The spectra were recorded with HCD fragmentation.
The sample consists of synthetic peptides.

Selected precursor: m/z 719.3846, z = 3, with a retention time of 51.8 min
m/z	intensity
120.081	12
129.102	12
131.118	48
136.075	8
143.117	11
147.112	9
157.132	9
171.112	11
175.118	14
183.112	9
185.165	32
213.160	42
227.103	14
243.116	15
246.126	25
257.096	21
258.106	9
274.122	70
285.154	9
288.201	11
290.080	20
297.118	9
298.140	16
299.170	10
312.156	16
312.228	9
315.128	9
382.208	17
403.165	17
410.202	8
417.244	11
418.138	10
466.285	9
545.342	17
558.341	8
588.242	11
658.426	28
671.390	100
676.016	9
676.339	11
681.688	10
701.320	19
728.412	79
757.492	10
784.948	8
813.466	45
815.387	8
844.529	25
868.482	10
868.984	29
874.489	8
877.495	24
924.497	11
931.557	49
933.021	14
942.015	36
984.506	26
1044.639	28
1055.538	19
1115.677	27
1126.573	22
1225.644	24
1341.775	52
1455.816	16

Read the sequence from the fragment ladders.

The precursor has m/z 719.3846 and charge 3+, which gives a neutral mass of 2155.132 Da.

The y ladder begins at 19.018 (water plus a proton) and is read from the C-terminus:
y1 175.118: +156.100 = R
y2 288.201: +113.083 = L/I
y3 417.244: +129.043 = E
y4 545.342: +128.098 = K
y5 658.426: +113.084 = L/I
y6 757.492: +99.066 = V
y7 844.529: +87.037 = S
y8 931.557: +87.028 = S
y9 1044.639: +113.082 = L/I
y10 1115.677: +71.038 = A
y12 1341.775: +226.098 = possibly E + P (order not shown)
y13 1455.816: +114.041 = N
Last y ion to MH+: 700.32 = a gap of unknown composition

From the N-terminus, the b series, with one proton (1.007) as its origin:
b2 274.122: +273.115 = possibly C(+57.02) + L/I, or S + W (order not shown)
b3 403.165: +129.043 = E
b5 588.242: +185.077 = possibly A + N, or G + Q (order not shown)
b6 701.320: +113.078 = L/I

So far the sequence reads (273.115 Da)E(185.077 Da)LN(226.098 Da)ALSSVLKELR, with masses in place of the unread parts. Each L may be isoleucine.

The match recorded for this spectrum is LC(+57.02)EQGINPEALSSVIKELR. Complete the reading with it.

LC(+57.02) accounts for the 273.115 gap (calc. 273.115).
QG accounts for the 185.077 gap (calc. 185.080).
PE accounts for the 226.098 gap (calc. 226.095).
Total: 2155.131 Da calculated, 2155.132 Da from the precursor.

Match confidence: very high
Peak assignments: 175.118 [y1], 288.201 [y2], 417.244 [y3], 545.342 [y4], 658.426 [y5], 757.492 [y6], 844.529 [y7], 931.557 [y8], 466.285 [y8^2], 1044.639 [y9], 1115.677 [y10], 558.341 [y10^2], 1341.775 [y12], 671.390 [y12^2], 1455.816 [y13], 728.412 [y13^2], 784.948 [y14^2], 813.466 [y15^2], 877.495 [y16^2], 942.015 [y17^2], 681.688 [y18^3], 274.122 [b2], 403.165 [b3], 588.242 [b5], 701.320 [b6], 868.482 [y16-H2O^2], 868.984 [y16-NH3^2], 933.021 [y17-H2O^2], 246.126 [a2], 143.117 [internal-GI-CO], 171.112 [internal-GI], 185.165 [internal-VI-CO], 213.160 [internal-VI], 227.103 [internal-PE], 285.154 [internal-GIN], 290.080 [internal-C(+57.02)E], 297.118 [internal-EQG-H2O], 298.140 [internal-PEA], 299.170 [internal-QGI], 315.128 [internal-EQG], 382.208 [internal-GINP], 418.138 [internal-C(+57.02)EQ]